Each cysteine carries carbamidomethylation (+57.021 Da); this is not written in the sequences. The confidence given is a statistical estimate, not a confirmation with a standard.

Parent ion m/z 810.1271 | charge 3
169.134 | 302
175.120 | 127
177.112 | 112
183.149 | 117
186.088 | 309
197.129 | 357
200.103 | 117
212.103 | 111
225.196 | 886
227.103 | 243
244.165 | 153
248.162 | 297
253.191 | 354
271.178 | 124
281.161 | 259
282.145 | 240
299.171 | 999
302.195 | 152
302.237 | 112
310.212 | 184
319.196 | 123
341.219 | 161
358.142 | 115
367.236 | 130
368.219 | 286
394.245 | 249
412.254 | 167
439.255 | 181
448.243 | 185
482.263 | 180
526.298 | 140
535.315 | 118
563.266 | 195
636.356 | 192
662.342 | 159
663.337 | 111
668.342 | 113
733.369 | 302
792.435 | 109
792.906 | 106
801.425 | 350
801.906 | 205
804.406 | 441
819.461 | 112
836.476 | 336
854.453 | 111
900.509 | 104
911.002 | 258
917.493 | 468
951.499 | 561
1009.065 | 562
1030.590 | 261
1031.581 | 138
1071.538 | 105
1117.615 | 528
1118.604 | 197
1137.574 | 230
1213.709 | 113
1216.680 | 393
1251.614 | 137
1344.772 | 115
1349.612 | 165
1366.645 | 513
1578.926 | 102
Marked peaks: 248.162 y(2), 319.196 y(3), 448.243 y(4), 563.266 y(5), 662.342 y(6), 733.369 y(7), 804.406 y(8), 917.493 y(9), 1030.590 y(10), 1117.615 y(11), 1216.680 y(12), 1344.772 y(13), 854.453 y(16)++, 911.002 y(17)++, 1009.065 y(19)++, 186.088 b(2), 299.171 b(3), 412.254 b(4), 281.161 b(3)-H2O, 282.145 b(3)-NH3, 394.245 b(4)-H2O, 271.178 a(3), 169.134 internal PV-CO, 197.129 internal PV, 310.212 internal LPV, 439.255 internal PVLE
Peptide: QGLLPVLESFKVSLLAAVDEATK 99%
Chemical formula: C111H186N26O34
Error: -1.2 ppm
Bond coverage: 17 of 22
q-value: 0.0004
Protein: Apolipoprotein A-I (APOA1, A0A452S0P0)
Position in protein: 239-261
Residues the ladder does not order: Q1-G2, P5-V6, E8-F10, T22-K23

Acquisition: Material from Ursus arctos arctos was analysed. EDTA plasma denatured with deoxycholate, reduced, alkylated, 50K MWCO filtration, permeate trypsin digested, StageTip desalted; nanoLC (C18, 60 min gradient) Q Exactive HF, data-dependent top-20 HCD, positive mode. Experimental condition: material: blood plasma (EDTA); extract: 50K MWCO filter permeate. Enzyme used for proteolysis: trypsin. Acquired on Q Exactive HF with HCD.